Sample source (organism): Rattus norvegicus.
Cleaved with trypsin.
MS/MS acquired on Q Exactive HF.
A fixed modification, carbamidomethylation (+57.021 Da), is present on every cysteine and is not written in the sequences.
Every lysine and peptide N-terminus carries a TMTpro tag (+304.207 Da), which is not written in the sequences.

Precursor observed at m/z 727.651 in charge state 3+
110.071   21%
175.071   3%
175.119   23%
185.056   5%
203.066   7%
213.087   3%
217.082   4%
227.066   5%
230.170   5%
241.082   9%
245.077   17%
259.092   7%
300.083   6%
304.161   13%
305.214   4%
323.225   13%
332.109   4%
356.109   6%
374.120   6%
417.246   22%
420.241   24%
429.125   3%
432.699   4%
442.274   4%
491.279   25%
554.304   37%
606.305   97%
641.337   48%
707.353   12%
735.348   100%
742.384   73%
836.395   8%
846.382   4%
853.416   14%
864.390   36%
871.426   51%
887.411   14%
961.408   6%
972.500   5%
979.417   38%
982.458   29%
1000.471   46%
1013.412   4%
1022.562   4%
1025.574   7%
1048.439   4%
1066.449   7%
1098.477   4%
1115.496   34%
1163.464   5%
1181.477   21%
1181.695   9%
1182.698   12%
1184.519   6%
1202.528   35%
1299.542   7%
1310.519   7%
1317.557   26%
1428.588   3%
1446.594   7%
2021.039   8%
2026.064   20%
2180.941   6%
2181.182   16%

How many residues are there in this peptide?
Length: 16 residues.

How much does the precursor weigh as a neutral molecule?
2179.931 Da [(m/z − 1.00728) × 3].

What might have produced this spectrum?
DADEEDSDEETSHLER
Est. probability: 99%

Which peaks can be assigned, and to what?
immonium H: 110.071
DS-CO internal: 175.071
y1: 175.119
DS-H2O internal: 185.056
DS internal: 203.066
DE-CO internal: 217.082
DE-H2O internal: 227.066
EE-H2O internal: 241.082
DE internal: 245.077
EE internal: 259.092
y2: 304.161
intact tag: 305.214
EDS internal: 332.109
DEE-H2O internal: 356.109
DEE internal: 374.120
y3: 417.246
b1: 420.241
b2: 491.279
y4: 554.304
b3: 606.305
y5: 641.337
a4: 707.353
b4: 735.348
y6: 742.384
a5: 836.395
b5-H2O: 846.382
y7-H2O: 853.416
b5: 864.390
y7: 871.426
b6-H2O: 961.408
b6: 979.417
y8-H2O: 982.458
y8: 1000.471
b7-H2O: 1048.439
b7: 1066.449
y9-NH3: 1098.477
y9: 1115.496
b8-H2O: 1163.464
b8: 1181.477
y10-H2O: 1184.519
y10: 1202.528
y11-H2O: 1299.542
b9: 1310.519
y11: 1317.557
y12-H2O: 1428.588
y12: 1446.594
parent: 2180.941